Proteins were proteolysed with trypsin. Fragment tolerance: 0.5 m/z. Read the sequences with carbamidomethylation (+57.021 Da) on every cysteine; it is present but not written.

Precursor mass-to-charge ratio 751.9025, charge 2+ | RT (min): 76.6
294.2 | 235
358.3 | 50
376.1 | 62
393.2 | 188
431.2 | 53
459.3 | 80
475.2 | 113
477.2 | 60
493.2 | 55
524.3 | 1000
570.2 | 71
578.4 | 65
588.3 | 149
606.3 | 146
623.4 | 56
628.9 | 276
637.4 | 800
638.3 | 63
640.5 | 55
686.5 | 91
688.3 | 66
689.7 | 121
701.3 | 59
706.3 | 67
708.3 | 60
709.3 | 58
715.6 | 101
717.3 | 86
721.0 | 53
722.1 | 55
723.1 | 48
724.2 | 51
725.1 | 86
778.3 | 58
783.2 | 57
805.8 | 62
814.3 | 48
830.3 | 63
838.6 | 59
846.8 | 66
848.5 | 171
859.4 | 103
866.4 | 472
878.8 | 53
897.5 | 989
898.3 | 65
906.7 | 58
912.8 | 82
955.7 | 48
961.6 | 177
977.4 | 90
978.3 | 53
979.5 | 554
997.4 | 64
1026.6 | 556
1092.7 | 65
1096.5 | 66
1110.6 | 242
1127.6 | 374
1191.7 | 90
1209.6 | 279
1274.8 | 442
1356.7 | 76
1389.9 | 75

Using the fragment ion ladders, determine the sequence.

Converting the precursor at m/z 751.9025 (2+) to neutral mass gives 1501.790 Da.

Starting from water plus a proton (19.018), the y series reads from the C-terminus:
y2 294.2: +275.2 = a gap that fits C(+57.02) + D, or F + K/Q, or K/Q + M(+15.99) (order open)
y3 393.2: +99.0 = V
y4 524.3: +131.1 = M
y5 637.4: +113.1 = L/I
y7 897.5: +260.1 = a gap that fits E + M, or F + L/I, or L/I + M(+15.99), or P + Y (order open)
y8 1026.6: +129.1 = E
y9 1127.6: +101.0 = T
y10 1274.8: +147.2 = F
y11 1389.9: +115.1 = D
The gap from the last y ion to the whole peptide (MH+) is 112.9, which corresponds to L/I

b series, read from the N-terminus, beginning at a proton (1.007):
b? 477.2: +476.2 = a gap that this step does not resolve
b? 606.3: +129.1 = E
b? 866.4: +260.1 = a gap that fits E + M, or F + L/I, or L/I + M(+15.99), or P + Y (order open)
b? 979.5: +113.1 = L/I
b? 1110.6: +131.1 = M
b? 1209.6: +99.0 = V
b? 1356.7: +147.1 = F
Remainder from the last b ion to MH+ minus water: 128.1 = K/Q

Sequence with mass gaps: LDFTE(260.1 Da)LMVF(K/Q). Each L may be isoleucine.

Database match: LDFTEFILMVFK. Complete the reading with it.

The gap of 260.1 is FI, calculated 260.152.
Whole peptide: calculated 1501.789 Da, measured 1501.790.

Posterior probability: 0.99
Assigned peaks: y2 294.2 | y3 393.2 | y4 524.3 | y5 637.4 | y7 897.5 | y8 1026.6 | y9 1127.6 | y10 1274.8 | y11 1389.9 | b4 477.2 | b5 606.3 | b7 866.4 | b8 979.5 | b9 1110.6 | b10 1209.6 | b11 1356.7 | y10-H2O++ 628.9 | y11-H2O++ 686.5 | b3-H2O 358.3 | b4-H2O 459.3 | b5-H2O 588.3 | b7-H2O 848.5 | b8-H2O 961.6 | b9-H2O 1092.7 | b10-H2O 1191.7 | a5 578.4 | y5 13C 638.3